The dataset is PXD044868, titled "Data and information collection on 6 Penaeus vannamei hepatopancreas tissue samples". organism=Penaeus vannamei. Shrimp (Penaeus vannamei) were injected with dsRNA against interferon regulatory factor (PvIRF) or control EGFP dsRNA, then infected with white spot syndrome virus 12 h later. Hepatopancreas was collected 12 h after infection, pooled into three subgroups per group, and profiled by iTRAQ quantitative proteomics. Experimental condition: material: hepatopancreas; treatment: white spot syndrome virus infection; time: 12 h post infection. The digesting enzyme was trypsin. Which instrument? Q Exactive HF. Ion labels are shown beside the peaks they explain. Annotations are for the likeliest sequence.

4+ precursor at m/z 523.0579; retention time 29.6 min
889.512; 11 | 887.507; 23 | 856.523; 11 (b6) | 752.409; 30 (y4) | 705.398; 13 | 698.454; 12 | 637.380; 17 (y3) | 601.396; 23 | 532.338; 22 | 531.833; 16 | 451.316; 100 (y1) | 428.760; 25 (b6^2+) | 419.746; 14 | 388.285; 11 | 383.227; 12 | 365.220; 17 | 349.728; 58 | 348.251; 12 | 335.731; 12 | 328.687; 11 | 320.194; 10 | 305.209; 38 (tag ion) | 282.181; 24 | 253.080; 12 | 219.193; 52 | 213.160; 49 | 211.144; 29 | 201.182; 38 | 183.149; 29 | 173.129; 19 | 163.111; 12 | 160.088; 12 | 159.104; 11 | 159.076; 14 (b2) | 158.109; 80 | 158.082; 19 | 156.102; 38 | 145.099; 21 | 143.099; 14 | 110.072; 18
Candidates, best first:
- TGPPAK[iTRAQ8plex]PLATVDDAK[iTRAQ8plex] (confidence 0.85)
- other (confidence 0.15)
Calculated mass: 2088.2040 Da | Precursor mass error: -0.7 ppm | Matched intensity: 24% | Backbone bonds with an ion: 5 of 14 | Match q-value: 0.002 | Observed mass: 2088.202 Da | Order not fixed by the main ion series: T1-G2, P3-K6, P7-V11, D13-A14